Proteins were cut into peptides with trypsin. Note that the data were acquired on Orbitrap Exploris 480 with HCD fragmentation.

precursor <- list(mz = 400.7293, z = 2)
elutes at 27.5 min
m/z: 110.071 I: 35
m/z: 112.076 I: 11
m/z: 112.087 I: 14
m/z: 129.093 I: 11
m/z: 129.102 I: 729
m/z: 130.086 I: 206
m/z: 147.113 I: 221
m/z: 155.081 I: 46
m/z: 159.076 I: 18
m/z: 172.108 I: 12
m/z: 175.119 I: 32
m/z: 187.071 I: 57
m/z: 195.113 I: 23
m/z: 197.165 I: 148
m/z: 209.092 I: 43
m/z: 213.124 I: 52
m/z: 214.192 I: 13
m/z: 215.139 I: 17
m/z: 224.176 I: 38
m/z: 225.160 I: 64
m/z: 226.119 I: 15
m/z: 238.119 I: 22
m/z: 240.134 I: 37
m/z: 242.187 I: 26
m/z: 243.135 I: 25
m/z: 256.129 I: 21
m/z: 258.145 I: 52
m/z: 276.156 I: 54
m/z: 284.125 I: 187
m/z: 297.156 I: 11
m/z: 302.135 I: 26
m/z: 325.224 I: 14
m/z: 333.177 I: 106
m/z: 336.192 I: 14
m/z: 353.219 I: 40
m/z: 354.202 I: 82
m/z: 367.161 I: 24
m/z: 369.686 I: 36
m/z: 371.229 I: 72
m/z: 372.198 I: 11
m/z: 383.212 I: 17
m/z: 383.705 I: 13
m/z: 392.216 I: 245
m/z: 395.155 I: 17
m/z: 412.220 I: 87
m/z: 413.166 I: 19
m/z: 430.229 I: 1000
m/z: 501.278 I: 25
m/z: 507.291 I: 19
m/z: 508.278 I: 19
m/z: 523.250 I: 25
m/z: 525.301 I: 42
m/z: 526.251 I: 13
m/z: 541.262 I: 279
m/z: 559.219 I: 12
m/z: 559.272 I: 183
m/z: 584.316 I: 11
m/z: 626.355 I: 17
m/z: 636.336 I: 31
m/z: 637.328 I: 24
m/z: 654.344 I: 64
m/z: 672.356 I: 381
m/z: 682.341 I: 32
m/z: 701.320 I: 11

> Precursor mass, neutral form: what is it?
The m/z less the proton mass (1.00728), all multiplied by 2, is 799.444 Da.

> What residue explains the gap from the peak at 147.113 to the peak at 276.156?
Taking the difference yields 129.043, in agreement with glutamate (E), residue mass 129.043.

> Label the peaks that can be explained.
147.113 y1 | 276.156 y2 | 333.177 y3 | 430.229 y4 | 559.272 y5 | 672.356 y6 | 242.187 b2 | 371.229 b3 | 525.301 b5 | 654.344 b6 | 129.102 y1-H2O | 130.086 y1-NH3 | 258.145 y2-H2O | 412.220 y4-H2O | 541.262 y5-H2O | 224.176 b2-H2O | 225.160 b2-NH3 | 353.219 b3-H2O | 354.202 b3-NH3 | 507.291 b5-H2O | 508.278 b5-NH3 | 636.336 b6-H2O | 214.192 a2 | 626.355 a6 | 392.216 precursor-NH3++ | 155.081 internal PG | 159.076 internal GE-CO | 187.071 internal GE | 215.139 internal LE-CO | 243.135 internal LE | 284.125 internal EPG | 413.166 internal EPGE

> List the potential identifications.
{"KLEPGEK": "99%"}